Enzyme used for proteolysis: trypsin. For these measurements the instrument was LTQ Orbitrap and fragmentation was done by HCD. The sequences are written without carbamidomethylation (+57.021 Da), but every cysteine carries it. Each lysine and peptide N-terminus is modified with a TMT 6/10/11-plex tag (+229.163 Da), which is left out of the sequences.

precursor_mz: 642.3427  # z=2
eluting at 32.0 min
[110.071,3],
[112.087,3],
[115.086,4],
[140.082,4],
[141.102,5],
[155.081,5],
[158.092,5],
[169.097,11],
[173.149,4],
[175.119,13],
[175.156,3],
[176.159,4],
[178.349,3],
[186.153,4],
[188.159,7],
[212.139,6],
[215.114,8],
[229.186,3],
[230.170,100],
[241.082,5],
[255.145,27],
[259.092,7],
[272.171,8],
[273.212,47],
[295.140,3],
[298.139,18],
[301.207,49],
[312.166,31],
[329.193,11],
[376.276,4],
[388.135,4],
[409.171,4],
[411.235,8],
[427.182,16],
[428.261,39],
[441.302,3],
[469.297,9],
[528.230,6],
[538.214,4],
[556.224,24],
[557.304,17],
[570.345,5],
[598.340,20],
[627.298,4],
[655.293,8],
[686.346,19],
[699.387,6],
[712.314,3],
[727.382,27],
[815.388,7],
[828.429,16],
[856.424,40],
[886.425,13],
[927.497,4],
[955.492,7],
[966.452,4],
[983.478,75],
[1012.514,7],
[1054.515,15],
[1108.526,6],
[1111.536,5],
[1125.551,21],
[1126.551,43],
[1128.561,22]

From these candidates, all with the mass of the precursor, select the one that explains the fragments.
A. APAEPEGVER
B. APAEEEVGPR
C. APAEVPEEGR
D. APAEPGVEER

B, namely APAEEEVGPR. In terms of matched b and y ions, the counts are 8 for A, 16 for B, 8 for C and 8 for D.

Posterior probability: 0.99
Fragment ions:
mz,ion
112.09,immonium R-NH3
141.10,internal PA-CO
155.08,internal GP
158.09,y1-NH3
169.10,internal PA
175.12,y1
230.17,tag ion
241.08,internal EE-H2O
255.15,y2-NH3
259.09,internal EE
272.17,y2
273.21,a1
298.14,internal PAE
301.21,b1
312.17,y3-NH3
329.19,y3
388.14,internal EEE
411.24,y4-NH3
427.18,internal PAEE
428.26,y4
441.30,a3
469.30,b3
556.22,internal PAEEE
557.30,y5
570.35,a4
598.34,b4
655.29,internal PAEEEV
686.35,y6
699.39,a5
727.38,b5
815.39,y7
828.43,a6
856.42,b6
886.43,y8
927.50,a7
955.49,b7
966.45,y9-NH3
983.48,y9
1012.51,b8